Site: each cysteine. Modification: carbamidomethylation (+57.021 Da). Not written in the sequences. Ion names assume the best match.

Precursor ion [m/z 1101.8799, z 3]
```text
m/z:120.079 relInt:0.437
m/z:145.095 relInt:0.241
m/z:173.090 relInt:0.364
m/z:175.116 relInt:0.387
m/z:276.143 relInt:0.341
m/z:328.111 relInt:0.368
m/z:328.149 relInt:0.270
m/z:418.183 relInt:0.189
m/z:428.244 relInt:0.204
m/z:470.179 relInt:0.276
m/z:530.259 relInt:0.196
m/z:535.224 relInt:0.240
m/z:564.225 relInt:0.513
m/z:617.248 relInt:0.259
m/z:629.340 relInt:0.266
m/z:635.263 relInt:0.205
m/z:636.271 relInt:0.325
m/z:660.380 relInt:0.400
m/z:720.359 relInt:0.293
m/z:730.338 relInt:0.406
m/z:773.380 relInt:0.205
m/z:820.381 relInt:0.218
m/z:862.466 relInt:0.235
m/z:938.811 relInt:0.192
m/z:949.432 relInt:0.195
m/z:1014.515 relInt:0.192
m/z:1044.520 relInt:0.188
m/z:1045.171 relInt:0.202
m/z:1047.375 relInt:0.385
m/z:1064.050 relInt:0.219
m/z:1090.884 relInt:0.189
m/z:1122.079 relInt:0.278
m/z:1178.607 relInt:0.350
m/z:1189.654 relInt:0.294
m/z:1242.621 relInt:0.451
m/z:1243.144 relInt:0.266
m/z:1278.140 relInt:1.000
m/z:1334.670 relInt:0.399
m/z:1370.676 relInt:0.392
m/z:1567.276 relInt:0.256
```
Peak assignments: 175.116 is y1 +R, 660.380 is y5, 1189.654 is y10, 1064.050 is y18²⁺, 1242.621 is y21²⁺ +ELD, 1278.140 is y22²⁺ +A, 1334.670 is y23²⁺ +I, 173.090 is b2 +TA, 564.225 is b5 +FDE, 635.263 is b6 +A, 617.248 is b6-H2O, 730.338 is b7-H2O, 145.095 is a2, 120.079 is Imm-F, 636.271 is b6 13C
Potential peptides:
1. TAFDEAIAELDTLSEESYKDSTLIMQLLR at M+1, probability 85%
Modifications: none | Calculated monoisotopic mass: 3301.6276 Da | Matched intensity: 48% | Cleavages seen: 9 of 28 | Source protein: Tyrosine 3-monooxygenase/tryptophan 5-monooxygenase activation protein zeta (YWHAZ, A0A9L0SRR1) | Residues: 205-233 | Protein's organism: Equus caballus

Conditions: Species sampled: Equus caballus. Experimental condition: material: spermatozoa; method: reversed-phase UHPLC, positive ESI, Q-TOF, auto MS/MS, label-free. Digestion: trypsin. The fragmentation method was CID.